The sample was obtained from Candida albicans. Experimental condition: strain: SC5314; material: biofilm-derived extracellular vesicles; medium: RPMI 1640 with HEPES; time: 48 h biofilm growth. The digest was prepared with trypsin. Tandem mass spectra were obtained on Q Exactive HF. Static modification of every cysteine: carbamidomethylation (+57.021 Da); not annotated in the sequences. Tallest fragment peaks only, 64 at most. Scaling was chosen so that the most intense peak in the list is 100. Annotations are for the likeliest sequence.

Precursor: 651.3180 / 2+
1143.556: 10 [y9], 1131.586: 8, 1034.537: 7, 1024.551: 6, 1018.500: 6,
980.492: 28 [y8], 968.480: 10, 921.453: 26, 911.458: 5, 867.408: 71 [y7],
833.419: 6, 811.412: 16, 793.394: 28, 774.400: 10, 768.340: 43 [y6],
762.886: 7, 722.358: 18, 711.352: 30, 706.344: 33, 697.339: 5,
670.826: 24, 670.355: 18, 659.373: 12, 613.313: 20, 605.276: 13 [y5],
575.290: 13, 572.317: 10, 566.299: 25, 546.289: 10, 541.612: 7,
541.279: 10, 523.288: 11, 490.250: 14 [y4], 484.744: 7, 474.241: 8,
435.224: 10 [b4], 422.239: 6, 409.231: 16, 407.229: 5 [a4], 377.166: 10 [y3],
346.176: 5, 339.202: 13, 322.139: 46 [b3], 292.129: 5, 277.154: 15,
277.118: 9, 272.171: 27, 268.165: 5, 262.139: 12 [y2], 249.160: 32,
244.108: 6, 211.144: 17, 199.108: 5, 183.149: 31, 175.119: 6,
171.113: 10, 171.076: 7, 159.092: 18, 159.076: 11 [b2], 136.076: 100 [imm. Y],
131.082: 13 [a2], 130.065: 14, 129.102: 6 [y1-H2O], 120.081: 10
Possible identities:
1. SAYIVYDLDDK (0.99)
Formula: C59H88N12O21; Precursor error: +2.1 ppm; Matched intensity: 38%; Backbone bonds with an ion: 8 of 10; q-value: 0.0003; Source protein: Secreted aspartic protease 6 (SAP6, Q5AC08); Protein's organism: Candida albicans; Neutral mass: 1300.621 Da